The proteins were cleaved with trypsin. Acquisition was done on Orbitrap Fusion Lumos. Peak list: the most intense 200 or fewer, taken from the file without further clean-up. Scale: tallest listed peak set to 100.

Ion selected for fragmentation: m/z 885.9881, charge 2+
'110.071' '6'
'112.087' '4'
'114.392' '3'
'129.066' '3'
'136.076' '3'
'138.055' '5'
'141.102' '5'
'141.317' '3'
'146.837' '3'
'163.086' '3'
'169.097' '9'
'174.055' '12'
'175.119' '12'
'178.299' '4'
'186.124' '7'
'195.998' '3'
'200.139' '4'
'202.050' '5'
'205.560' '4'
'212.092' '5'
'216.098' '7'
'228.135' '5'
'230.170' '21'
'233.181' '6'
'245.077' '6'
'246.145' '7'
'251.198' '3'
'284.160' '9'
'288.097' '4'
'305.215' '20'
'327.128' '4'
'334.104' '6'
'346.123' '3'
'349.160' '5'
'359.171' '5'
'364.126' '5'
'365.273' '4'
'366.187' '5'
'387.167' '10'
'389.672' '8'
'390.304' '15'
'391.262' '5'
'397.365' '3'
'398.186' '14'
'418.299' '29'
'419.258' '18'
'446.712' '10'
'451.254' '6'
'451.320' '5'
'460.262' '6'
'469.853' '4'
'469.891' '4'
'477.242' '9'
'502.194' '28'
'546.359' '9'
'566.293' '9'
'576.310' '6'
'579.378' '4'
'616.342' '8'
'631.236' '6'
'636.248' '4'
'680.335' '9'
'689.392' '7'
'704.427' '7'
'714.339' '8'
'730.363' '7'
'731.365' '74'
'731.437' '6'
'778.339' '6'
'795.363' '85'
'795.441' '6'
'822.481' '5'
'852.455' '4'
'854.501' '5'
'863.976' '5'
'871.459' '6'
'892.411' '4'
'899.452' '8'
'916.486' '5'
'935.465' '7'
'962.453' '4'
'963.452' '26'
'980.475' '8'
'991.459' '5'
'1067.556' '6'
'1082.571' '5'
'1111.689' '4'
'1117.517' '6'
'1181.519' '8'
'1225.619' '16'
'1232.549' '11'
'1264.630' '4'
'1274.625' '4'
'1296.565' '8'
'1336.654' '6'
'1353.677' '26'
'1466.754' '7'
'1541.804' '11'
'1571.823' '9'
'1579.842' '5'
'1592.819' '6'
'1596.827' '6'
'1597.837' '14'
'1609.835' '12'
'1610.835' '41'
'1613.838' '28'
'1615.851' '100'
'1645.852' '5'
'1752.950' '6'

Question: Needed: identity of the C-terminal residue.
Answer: The residue is arginine (R).

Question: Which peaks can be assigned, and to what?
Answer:
175.119  y1+ +R
477.242  y5+
576.310  y6+ +V
689.392  y7+ +L
852.455  y8+ +Y
1067.556  y10+ +NT
1225.619  y12+ +GT
1353.677  y13+ +Q
418.299  b1+ +[+304.2071]-L
546.359  b2+ +Q
704.427  b4+ +GT
1082.571  b7+ +NTY
1336.654  y13-NH3+
1579.842  b13-NH3+
390.304  a1+
112.087  immonium R-NH3
136.076  immonium Y
305.215  cleaved tag

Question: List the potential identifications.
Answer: [+304.2071]-LQGTNTYLVGTGSR
Confidence: 0.99
Could also be: none in contention

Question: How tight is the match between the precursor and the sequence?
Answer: Using the theoretical m/z of 885.9871, one obtains an error of +1.1 ppm.

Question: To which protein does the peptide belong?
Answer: Endoribonuclease LACTB2 (Lactb2, Q99KR3), residues 28 to 41.

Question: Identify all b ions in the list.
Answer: b1, b2, b4 and b7.

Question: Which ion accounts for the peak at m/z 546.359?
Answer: Peak at m/z 546.359, assigned b2+: the first 2 residues (LQ), charge 1+.